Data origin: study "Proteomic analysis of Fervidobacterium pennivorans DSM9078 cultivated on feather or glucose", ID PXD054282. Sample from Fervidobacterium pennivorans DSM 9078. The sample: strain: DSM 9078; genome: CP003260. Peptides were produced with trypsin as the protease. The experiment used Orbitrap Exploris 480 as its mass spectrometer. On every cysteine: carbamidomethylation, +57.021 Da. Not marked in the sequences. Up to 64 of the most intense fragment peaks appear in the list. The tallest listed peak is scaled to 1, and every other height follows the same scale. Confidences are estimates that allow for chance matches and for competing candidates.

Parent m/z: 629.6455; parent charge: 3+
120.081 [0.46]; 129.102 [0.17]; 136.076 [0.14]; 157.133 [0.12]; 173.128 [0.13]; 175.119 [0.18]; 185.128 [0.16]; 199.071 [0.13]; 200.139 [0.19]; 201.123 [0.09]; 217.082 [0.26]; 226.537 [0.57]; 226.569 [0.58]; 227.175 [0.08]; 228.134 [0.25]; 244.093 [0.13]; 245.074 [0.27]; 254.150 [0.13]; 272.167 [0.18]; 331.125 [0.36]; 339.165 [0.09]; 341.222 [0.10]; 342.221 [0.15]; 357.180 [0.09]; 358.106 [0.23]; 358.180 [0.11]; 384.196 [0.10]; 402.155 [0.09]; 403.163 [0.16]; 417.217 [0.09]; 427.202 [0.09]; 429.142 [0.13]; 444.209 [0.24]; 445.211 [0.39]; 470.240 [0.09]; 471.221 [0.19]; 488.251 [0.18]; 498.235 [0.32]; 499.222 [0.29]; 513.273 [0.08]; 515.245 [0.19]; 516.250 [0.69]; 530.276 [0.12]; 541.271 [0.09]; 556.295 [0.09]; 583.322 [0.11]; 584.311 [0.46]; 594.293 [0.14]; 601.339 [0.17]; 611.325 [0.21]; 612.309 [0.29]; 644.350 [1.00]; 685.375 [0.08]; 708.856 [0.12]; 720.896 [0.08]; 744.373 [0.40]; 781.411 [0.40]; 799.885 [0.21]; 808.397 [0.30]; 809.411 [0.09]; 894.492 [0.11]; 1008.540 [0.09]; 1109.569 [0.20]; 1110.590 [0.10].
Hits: {"EDMAALFTNLHPFQPR": "almost certain"}
Elemental formula: C85H127N23O24S | Bond coverage: 10 of 15 | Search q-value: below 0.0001 | From protein: Probable glycine dehydrogenase (decarboxylating) subunit 2 (gcvPB, H9UCE6) | Location: 82-97 | Neutral mass: 1885.915 Da | Specificity: one end was not made by the enzyme
What each peak is:
120.081: F immonium
175.119: y1
217.082: a2
245.074: b2
272.167: y2
358.106: b3-H2O
429.142: b4-H2O
470.240: int. PFQP
530.276: y4-NH3
644.350: y5
685.375: y11++
720.896: y12++
781.411: y6
808.397: b14++
894.492: y7
1008.540: y8
1109.569: y9